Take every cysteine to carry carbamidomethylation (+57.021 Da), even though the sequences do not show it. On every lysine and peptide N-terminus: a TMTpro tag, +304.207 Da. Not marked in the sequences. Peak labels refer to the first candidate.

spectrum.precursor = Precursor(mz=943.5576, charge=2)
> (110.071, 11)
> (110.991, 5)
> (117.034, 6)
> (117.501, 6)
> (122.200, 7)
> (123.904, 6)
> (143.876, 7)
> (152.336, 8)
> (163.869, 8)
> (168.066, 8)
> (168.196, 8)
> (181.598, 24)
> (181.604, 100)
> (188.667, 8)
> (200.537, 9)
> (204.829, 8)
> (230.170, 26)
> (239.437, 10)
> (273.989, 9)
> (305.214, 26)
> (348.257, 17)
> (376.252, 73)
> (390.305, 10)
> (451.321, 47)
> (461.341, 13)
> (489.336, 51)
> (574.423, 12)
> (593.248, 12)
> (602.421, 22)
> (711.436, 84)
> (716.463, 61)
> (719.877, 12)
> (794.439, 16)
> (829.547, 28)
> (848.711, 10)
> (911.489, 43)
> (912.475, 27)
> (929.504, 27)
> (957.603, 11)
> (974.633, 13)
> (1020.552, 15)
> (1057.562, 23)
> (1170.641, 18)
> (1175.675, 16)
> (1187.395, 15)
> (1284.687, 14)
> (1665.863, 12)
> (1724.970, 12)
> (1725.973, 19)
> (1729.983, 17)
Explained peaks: 451.321 [y1], 711.436 [y3], 929.504 [y4], 1057.562 [y5], 1170.641 [y6], 1284.687 [y7], 376.252 [b1], 489.336 [b2], 602.421 [b3], 716.463 [b4], 829.547 [b5], 957.603 [b6], 1175.675 [b7], 911.489 [y4-H2O], 912.475 [y4-NH3], 348.257 [a1], 461.341 [a2], 574.423 [a3], 305.214 [tag ion]
Match: AILNLQW(diox)PYK
Assignment confidence: good
Theoretical neutral mass: 1885.0959 Da
Mass error: +2.5 ppm
Share of listed intensity explained: 58%
Bond coverage: 8 of 9
From protein: Integrin alpha-V (Itgav, P43406)
Residues: 823-832
Residues whose order the peaks leave open: P8-Y9

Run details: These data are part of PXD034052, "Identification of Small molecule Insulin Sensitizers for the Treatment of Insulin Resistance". The sample is from Mus musculus. Recorded for this sample: multiplex: pooled TMTpro-16plex channels of mixed experimental conditions. Protease for the digest: trypsin. Tandem mass spectra were obtained on Orbitrap Eclipse by means of HCD fragmentation.